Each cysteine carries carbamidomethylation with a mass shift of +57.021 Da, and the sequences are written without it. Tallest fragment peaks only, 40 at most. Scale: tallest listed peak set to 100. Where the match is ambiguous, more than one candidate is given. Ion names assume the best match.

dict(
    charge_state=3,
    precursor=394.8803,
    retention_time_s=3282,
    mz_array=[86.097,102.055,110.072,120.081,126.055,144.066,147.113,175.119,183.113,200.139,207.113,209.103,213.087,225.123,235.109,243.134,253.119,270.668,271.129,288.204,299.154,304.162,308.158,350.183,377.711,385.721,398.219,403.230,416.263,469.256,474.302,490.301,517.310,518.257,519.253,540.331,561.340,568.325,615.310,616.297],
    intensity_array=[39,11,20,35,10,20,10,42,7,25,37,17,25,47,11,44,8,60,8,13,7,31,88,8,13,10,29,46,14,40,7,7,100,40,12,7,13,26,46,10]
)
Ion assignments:
y(1)	175.119
y(2)	304.162
y(3)	403.230
y(4)	518.257
y(5)	615.310
y(5)²⁺	308.158
b(3)	398.219
b(4)	469.256
b(5)	568.325
y(5)-H2O²⁺	299.154
a(5)	540.331
internal-HA	209.103
internal-PD	213.087
imm L/I	86.097
imm E	102.055
imm H	110.072
imm F	120.081
Candidates:
* FLHAVPDVER	0.99
Chemical formula: C54H83N15O15
Monoisotopic mass: 1181.6193 Da
Residues the ladder does not order: F1-H3

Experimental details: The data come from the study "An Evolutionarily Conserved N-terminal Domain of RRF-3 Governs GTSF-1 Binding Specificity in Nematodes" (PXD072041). The study covers Caenorhabditis briggsae and Pristionchus pacificus. Conditions of this sample: material: whole animals (gravid adults); genotype: wild type; treatment: IgG control (rabbit IgG); time: adult; extract: immunoprecipitation. The peptides result from digestion with trypsin. The fragmentation method was HCD, and the measurements were made on Q Exactive Plus.